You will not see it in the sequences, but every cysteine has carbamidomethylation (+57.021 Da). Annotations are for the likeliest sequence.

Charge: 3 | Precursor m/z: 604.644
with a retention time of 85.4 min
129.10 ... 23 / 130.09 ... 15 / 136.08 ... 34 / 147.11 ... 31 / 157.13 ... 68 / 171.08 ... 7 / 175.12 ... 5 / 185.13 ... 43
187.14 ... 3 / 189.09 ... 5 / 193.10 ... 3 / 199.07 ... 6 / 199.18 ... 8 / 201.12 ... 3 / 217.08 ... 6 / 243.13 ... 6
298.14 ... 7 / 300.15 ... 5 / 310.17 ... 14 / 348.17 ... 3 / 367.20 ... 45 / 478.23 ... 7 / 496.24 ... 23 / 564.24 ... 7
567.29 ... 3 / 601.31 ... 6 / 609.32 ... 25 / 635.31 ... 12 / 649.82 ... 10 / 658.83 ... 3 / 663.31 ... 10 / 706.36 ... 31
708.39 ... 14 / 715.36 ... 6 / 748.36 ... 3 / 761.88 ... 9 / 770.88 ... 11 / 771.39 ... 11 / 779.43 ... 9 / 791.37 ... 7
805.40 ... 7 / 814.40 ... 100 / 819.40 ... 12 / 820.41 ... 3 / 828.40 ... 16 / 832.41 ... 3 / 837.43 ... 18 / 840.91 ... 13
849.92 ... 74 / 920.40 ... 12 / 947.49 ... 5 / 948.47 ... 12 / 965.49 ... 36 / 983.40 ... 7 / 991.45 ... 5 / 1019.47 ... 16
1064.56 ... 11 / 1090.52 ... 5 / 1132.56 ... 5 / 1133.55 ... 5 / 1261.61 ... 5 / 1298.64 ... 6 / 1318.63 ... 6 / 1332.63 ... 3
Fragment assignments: 147.11 is y1 | 310.17 is y2 | 367.20 is y3 | 496.24 is y4 | 609.32 is y5 | 708.39 is y6 | 837.43 is y7 | 965.49 is y8 | 1064.56 is y9 | 601.31 is y10 2+ | 1298.64 is y11 | 649.82 is y11 2+ | 706.36 is y12 2+ | 770.88 is y13 2+ | 814.40 is y14 2+ | 849.92 is y15 2+ | 185.13 is b2 | 748.36 is b7 | 129.10 is y1-H2O | 130.09 is y1-NH3 | 478.23 is y4-H2O | 820.41 is y7-NH3 | 947.49 is y8-H2O | 948.47 is y8-NH3 | 761.88 is y13-H2O 2+ | 805.40 is y14-H2O 2+ | 840.91 is y15-H2O 2+ | 157.13 is a2 | 189.09 is int. SE-CO | 199.07 is int. SE-H2O | 217.08 is int. SE | 243.13 is int. EL | 300.15 is int. LEG | 348.17 is int. LN[-17.0265]H | 136.08 is immonium Y | 771.39 is y13 2+ isotope
Proposed sequence: LASELN[-17.0265]HVQEVLEGYK
Probability correct: 0.75
Precursor neutral mass: 1810.910 Da

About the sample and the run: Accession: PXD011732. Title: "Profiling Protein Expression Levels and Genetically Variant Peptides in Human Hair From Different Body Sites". The sample under study is from Homo sapiens. Cleavage enzyme: trypsin. How were the spectra acquired? On Q Exactive, using HCD.